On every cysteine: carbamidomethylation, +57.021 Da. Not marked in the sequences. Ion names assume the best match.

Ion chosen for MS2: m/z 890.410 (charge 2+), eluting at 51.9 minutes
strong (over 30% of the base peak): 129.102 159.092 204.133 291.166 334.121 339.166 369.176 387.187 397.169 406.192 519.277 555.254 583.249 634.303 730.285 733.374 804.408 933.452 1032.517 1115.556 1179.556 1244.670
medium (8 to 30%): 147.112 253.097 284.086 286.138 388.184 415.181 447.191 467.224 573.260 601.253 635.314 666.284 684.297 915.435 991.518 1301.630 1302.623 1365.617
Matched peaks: 129.10: y1-H2O, 147.11: y1, 159.09: imm(W), 204.13: y2, 284.09: b3-H2O, 286.14: internal N(+0.98)GL, 291.17: y3, 334.12: internal WM(+15.99), 387.19: a4, 388.18: y4-H2O, 397.17: b4-H2O, 406.19: y4, 415.18: b4, 447.19: internal M(+15.99)VEA, 467.22: y9++, 519.28: y5, 583.25: b5-H2O, 601.25: b5, 634.30: y6, 684.30: b6-CH4SO, 730.29: b6-H2O, 733.37: y7, 804.41: y8, 915.44: y9-H2O, 933.45: y9, 1032.52: y10, 1115.56: y11-CH4SO, 1179.56: y11, 1301.63: y12-CH4SO, 1302.62: y12-CH4SO iso1, 1365.62: y12
Leading candidate: EN(+0.98)GLWM(+15.99)VEAVDIDSGK
Match probability: 98%
Mods: deamidation on N2 and oxidation on M6
Formula: C76H118N18O29S
Theoretical neutral mass: 1778.8033 Da
Explained intensity: 83%

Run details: Enzyme used for proteolysis: trypsin. The peptide ions were fragmented by HCD; the mass spectrometer was Q Exactive.